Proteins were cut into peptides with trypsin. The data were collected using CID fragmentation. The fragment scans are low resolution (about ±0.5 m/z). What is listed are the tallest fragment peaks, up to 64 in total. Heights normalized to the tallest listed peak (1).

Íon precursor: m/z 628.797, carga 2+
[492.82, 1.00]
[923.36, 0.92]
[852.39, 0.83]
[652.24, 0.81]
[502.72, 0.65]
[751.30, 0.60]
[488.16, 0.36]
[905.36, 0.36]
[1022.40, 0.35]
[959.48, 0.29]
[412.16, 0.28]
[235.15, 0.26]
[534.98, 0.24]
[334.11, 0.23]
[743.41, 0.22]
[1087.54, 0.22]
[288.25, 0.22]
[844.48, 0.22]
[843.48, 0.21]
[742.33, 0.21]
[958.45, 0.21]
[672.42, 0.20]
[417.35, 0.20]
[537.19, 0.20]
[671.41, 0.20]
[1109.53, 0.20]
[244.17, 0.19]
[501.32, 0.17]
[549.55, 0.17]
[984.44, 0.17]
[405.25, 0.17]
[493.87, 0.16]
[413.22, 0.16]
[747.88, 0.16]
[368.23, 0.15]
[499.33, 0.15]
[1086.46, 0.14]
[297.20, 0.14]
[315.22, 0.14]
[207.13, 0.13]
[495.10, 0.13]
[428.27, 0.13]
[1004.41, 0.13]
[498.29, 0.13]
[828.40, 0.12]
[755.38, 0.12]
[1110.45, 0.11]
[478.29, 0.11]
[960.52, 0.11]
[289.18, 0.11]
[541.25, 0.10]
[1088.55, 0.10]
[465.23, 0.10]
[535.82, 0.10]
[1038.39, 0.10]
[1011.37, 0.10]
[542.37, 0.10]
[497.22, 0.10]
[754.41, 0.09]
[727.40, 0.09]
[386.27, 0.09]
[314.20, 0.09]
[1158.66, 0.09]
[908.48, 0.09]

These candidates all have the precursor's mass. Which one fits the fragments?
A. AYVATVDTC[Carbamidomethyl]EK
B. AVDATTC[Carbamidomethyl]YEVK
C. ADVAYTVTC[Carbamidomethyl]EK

A

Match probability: 0.99
Fragment ions: 207.13 = a2+, 235.15 = b2+, 334.11 = b3+, 405.25 = b4+, 488.16 = b5-H2O+, 502.72 = y9-H2O++, 537.19 = y4+, 652.24 = y5+, 751.30 = y6+, 852.39 = y7+, 923.36 = y8+, 1004.41 = y9-H2O+, 1022.40 = y9+